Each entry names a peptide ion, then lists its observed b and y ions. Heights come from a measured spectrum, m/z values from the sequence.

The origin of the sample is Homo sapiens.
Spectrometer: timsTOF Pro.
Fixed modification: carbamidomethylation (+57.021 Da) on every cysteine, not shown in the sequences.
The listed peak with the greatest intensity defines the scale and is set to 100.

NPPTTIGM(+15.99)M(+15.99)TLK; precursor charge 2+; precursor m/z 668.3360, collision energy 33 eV
361.245, 100 [y3] / 410.203, 46 [b4] / 511.251, 72 [b5] / 655.315, 64 [y5] / 712.337, 70 [y6] / 825.421, 42 [y7]
828.392, 41 [b8] / 926.469, 79 [y8] / 1027.516, 83 [y9] / 1124.569, 31 [y10]

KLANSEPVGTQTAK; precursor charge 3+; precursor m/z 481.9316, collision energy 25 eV
313.223, 33 [b3] / 319.198, 40 [y3] / 401.227, 100 [y8++] / 514.298, 33 [b5] / 548.304, 17 [y5] / 563.299, 42 [b11++]
605.325, 80 [y6] / 643.341, 57 [b6] / 704.394, 25 [y7] / 740.394, 35 [b7] / 801.446, 46 [y8] / 839.462, 35 [b8]
896.484, 23 [b9]

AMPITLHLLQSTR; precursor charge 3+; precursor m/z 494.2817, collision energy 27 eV
363.199, 34 [y3] / 484.288, 36 [y8++] / 491.257, 41 [y4] / 534.812, 46 [y9++] / 591.354, 46 [y10++] / 604.341, 59 [y5]
639.880, 71 [y11++] / 717.425, 100 [y6] / 854.484, 31 [y7] / 967.568, 45 [y8] / 1068.616, 36 [y9]